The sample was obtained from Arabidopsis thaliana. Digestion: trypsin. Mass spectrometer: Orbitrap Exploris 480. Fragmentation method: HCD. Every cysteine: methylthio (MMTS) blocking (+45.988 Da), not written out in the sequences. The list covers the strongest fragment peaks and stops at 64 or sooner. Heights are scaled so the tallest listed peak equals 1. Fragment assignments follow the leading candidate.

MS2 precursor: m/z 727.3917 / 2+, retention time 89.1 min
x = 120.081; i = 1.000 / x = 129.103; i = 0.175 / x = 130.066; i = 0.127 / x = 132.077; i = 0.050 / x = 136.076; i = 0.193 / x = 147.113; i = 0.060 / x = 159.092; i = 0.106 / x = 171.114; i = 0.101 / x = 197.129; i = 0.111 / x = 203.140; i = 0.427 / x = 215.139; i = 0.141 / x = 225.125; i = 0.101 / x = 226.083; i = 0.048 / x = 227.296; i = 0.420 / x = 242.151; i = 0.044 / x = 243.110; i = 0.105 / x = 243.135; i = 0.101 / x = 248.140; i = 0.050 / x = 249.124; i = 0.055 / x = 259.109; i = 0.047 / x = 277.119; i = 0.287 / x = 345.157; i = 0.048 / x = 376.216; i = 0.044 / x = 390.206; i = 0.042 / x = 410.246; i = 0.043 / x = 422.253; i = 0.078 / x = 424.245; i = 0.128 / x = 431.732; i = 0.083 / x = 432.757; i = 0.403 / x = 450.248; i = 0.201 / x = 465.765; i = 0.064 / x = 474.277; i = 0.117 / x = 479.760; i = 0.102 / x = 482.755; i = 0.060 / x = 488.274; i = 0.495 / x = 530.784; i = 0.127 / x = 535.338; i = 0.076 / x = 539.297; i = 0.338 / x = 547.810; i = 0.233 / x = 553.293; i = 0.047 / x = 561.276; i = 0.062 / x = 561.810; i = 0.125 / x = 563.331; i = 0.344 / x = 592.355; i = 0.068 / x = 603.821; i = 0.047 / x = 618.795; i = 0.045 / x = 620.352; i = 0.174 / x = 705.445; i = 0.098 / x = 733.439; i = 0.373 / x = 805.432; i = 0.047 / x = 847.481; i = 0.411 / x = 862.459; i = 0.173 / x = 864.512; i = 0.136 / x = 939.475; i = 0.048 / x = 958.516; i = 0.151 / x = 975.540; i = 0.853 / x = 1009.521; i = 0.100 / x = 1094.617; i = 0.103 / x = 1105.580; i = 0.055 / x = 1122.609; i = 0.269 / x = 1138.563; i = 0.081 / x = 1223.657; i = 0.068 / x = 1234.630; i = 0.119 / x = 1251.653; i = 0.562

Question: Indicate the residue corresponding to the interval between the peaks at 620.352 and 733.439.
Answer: The gap amounts to 113.087; the matching residue is leucine or isoleucine (L/I) at residue mass 113.084.

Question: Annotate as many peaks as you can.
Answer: Imm-F at 120.081, b10 at 975.540, b12 at 1251.653, b10^2 at 488.274, y2 at 203.140, b9 at 847.481, b8 at 733.439, b6 at 563.331, int FE at 277.119, b11 at 1122.609, b5 at 450.248, b7 at 620.352, b10-NH3 at 958.516, int EL-CO at 215.139, b9^2 at 424.245, b11^2 at 561.810, b12-NH3 at 1234.630, int NQ at 243.110, a11 at 1094.617, b10-NH3^2 at 479.760, b2 at 171.114, int EL at 243.135, int EL-H2O at 225.125, a8 at 705.445, a5 at 422.253, a6 at 535.338, a7 at 592.355, a12 at 1223.657, b11-NH3 at 1105.580, int FE-CO at 249.124, b11-NH3^2 at 553.293, int FE-H2O at 259.109, b3 at 242.151, int FEL at 390.206

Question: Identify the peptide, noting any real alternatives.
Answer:
#1 LGAAHLGLNQFELA: 99%

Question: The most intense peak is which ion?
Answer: Peak m/z 120.081 -> Imm-F: the immonium ion of phenylalanine.

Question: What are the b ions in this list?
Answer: b2, b3, b5, b6, b7, b8, b9, b10, b11 and b12.